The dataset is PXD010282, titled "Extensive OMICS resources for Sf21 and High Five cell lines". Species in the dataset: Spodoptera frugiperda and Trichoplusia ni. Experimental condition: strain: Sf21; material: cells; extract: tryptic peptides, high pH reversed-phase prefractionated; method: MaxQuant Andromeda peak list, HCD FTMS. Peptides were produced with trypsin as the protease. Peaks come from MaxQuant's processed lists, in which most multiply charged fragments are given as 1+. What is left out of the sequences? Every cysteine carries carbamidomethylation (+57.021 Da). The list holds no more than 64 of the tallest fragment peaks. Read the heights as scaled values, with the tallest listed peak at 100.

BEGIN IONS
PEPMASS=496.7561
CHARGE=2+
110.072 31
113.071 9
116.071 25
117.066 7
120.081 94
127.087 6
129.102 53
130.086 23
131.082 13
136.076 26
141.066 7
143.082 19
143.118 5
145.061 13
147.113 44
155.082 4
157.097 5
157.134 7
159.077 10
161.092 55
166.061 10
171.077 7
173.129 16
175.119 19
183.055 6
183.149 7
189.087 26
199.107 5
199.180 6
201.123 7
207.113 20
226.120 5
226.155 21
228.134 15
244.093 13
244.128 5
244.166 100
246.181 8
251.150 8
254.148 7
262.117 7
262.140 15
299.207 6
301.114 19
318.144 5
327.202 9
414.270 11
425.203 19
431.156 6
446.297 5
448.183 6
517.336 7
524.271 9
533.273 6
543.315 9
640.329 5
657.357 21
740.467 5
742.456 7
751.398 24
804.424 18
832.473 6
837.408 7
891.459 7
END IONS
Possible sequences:
* TSFNEGLPK	high
Elemental formula: C44H69N11O15 | Mass error: +0.2 ppm | Backbone bonds with an ion: 7 of 8 | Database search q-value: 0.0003
What each peak is: 147.113 = y1, 244.166 = y2, 414.270 = y4, 543.315 = y5, 657.357 = y6, 804.424 = y7, 891.459 = y8, 189.087 = b2, 129.102 = y1-18, 130.086 = y1-17, 226.155 = y2-18, 640.329 = y6-17, 171.077 = b2-18, 318.144 = b3-18, 161.092 = a2, 244.093 = internal NE, 262.117 = internal FN, 301.114 = internal NEG, 448.183 = internal FNEG, 120.081 = imm F